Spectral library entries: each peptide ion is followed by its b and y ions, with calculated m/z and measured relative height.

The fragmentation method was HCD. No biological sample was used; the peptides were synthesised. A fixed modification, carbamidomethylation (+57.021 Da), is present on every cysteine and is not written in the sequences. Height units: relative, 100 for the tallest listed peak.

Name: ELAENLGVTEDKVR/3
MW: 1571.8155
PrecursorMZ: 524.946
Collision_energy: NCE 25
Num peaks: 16
175.119 1 y1
243.134 7 b2
374.203 9 y6^2
402.282 2 y3
423.738 3 y7^2
452.248 42 y8^2
508.790 27 y9^2
517.309 2 y4
565.812 76 y10^2
630.333 57 y11^2
646.352 3 y5
665.852 100 y12^2
722.394 3 y13^2
747.400 10 y6
846.468 2 y7
903.489 9 y8

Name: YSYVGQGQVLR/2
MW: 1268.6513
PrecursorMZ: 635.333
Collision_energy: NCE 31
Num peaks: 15
175.119 6 y1
251.103 15 b2
288.203 4 y2
387.271 3 y3
414.166 9 b3
428.754 2 y8^2
510.285 2 y9^2
513.234 1 b4
515.330 2 y4
572.352 18 y5
700.410 11 y6
757.432 100 y7
856.500 37 y8
1019.563 17 y9
1106.595 11 y10

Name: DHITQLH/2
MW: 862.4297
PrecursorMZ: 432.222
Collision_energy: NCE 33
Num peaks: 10
156.077 97 y1
253.093 100 b2
269.161 24 y2
366.177 19 b3
374.709 10 y6^2
397.219 3 y3
467.225 7 b4
498.267 23 y4
595.283 9 b5
611.351 18 y5

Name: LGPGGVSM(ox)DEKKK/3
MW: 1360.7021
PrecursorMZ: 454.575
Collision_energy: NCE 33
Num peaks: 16
147.113 28 y1
171.113 22 b2
266.676 7 y4^2
275.208 12 y2
403.303 10 y3
441.223 21 y7^2
490.758 3 y8^2
519.268 28 y9^2
532.345 12 y4
547.779 100 y10^2
596.306 55 y11^2
624.816 69 y12^2
647.372 10 y5
794.408 5 y6
881.440 26 y7
1094.551 12 y10

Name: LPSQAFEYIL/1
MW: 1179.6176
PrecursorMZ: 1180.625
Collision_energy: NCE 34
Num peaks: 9
211.144 33 b2
245.186 4 y2
298.176 20 b3
426.235 76 b4
497.272 100 b5
644.340 42 b6
773.383 76 b7
936.446 49 b8
1049.530 7 b9

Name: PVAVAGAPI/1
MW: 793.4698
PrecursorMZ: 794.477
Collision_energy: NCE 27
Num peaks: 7
197.128 7 b2
229.155 18 y2
268.166 28 b3
367.234 29 b4
438.271 21 b5
495.293 27 b6
566.330 100 b7

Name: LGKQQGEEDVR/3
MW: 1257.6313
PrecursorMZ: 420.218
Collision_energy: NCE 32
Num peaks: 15
171.113 3 b2
175.119 15 y1
195.111 2 y3^2
274.187 100 y2
371.198 1 b7^2
389.214 11 y3
427.266 4 b4
480.723 1 y8^2
518.257 18 y4
544.770 5 y9^2
573.281 20 y10^2
647.299 8 y5
704.321 29 y6
832.380 16 y7
960.438 14 y8

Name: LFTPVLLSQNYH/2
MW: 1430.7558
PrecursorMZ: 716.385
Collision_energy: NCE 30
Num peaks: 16
156.077 31 y1
261.160 100 b2
319.140 13 y2
362.207 40 b3
433.183 12 y3
535.785 71 y9^2
558.329 5 b5
561.242 10 y4
586.309 35 y10^2
648.274 72 y5
671.413 6 b6
761.358 58 y6
874.442 77 y7
973.510 21 y8
1070.563 95 y9
1171.611 22 y10

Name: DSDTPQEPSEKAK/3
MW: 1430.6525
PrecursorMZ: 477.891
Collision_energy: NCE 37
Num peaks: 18
147.113 13 y1
203.066 29 b2
218.150 19 y2
318.093 8 b3
330.190 21 y6^2
346.245 16 y3
419.141 17 b4
458.740 2 y8^2
475.287 8 y4
507.267 52 y9^2
516.194 2 b5
557.791 4 y10^2
562.320 22 y5
644.252 2 b6
659.372 100 y6
788.415 26 y7
916.473 11 y8
1013.526 9 y9

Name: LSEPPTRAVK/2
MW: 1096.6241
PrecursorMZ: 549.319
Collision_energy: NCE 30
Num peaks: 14
147.113 11 y1
201.123 9 b2
330.166 2 b3
336.214 4 y6^2
384.740 100 y7^2
426.732 2 b8^2
449.261 6 y8^2
492.777 11 y9^2
671.420 21 y6
768.473 72 y7
852.457 2 b8
897.515 8 y8
951.526 8 b9
984.547 11 y9

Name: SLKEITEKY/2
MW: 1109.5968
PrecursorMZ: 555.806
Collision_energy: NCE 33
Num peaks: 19
182.081 47 y1
201.123 28 b2
310.176 79 y2
327.179 2 y5^2
329.218 16 b3
439.219 19 y3
455.748 100 y7^2
458.261 72 b4
465.269 7 b8^2
512.290 22 y8^2
540.266 43 y4
571.345 36 b5
653.350 40 y5
672.393 20 b6
782.393 62 y6
801.435 33 b7
910.488 77 y7
929.530 7 b8
1023.572 1 y8